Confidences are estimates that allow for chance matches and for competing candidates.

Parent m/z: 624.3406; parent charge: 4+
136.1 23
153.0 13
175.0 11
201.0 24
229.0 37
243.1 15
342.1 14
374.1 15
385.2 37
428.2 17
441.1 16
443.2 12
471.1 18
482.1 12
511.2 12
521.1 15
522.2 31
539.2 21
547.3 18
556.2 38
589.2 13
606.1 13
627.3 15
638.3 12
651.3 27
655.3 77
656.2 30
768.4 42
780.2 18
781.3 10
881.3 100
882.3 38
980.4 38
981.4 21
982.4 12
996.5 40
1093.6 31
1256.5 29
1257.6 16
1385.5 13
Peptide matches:
1. KGELQVLPMIEYLVTEEHPIR: 99%
Elemental formula: C113H184N28O33S; Monoisotopic mass: 2493.3301 Da; Order taken from the database: K1-L4, P8-M9, P19-I20
Fragment assignments:
175.0 y1
385.2 y3
522.2 y4
651.3 y5
780.2 y6
881.3 y7
441.1 y7++
980.4 y8
1093.6 y9
547.3 y9++
1256.5 y10
1385.5 y11
428.2 b4
556.2 b5
655.3 b6
768.4 b7
996.5 b9
539.2 b5-NH3
638.3 b6-NH3
627.3 a6
136.1 imm(Y)
656.2 b6 iso1
781.3 y6 iso1
882.3 y7 iso1
981.4 y8 iso1
1257.6 y10 iso1

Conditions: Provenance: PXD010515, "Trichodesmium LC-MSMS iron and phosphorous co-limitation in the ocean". The sample comes from Trichodesmium erythraeum IMS101. Experimental condition: strain: IMS101. The digestion used trypsin. Analysis was carried out on Orbitrap Fusion. Expect fragment mass errors of up to 0.5 m/z.